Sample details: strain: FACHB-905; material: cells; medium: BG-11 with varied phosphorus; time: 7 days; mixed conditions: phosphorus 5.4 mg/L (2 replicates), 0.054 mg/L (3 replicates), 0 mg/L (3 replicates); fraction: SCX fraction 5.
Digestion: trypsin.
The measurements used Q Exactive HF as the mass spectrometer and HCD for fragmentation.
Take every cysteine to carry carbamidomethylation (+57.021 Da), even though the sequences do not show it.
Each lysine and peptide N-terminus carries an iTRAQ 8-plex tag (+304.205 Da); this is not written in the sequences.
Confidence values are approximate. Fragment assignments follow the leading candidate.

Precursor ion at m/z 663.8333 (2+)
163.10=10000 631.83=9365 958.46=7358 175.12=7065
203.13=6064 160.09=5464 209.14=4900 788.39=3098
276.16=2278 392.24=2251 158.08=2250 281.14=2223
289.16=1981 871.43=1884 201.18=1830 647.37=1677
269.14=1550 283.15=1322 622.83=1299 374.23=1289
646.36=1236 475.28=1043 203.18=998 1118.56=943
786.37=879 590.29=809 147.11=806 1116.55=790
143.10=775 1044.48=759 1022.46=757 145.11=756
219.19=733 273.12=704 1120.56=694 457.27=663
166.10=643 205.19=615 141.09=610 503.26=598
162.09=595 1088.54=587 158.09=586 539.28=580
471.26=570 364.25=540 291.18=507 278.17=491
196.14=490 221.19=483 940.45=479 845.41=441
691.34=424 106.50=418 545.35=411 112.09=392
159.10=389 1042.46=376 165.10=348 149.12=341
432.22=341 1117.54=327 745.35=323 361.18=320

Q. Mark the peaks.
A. R-NH3 immonium = 112.09; y1-NH3 = 158.09; y1 = 175.12; y2-NH3 = 273.12; y3 = 361.18; a1 = 364.25; b1 = 392.24; y4 = 432.22; b2-CH4SO = 475.28; y5 = 503.26; b2 = 539.28; y6 = 590.29; parent-CH4SO²⁺ = 631.83; y7 = 691.34; y8 = 788.39; y9-CH4SO = 871.43

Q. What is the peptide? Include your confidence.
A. SM[+15.9949]PTSAAADR
Match confidence: firm, 99%

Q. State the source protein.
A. phosphoglucomutase (alpha-D-glucose-1,6-bisphosphate-dependent) (MAE_52320, B0JY16), residues 322 to 331.

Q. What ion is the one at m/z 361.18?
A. m/z 361.18 is identified as y3, representing the last 3 residues (ADR), charge 1+.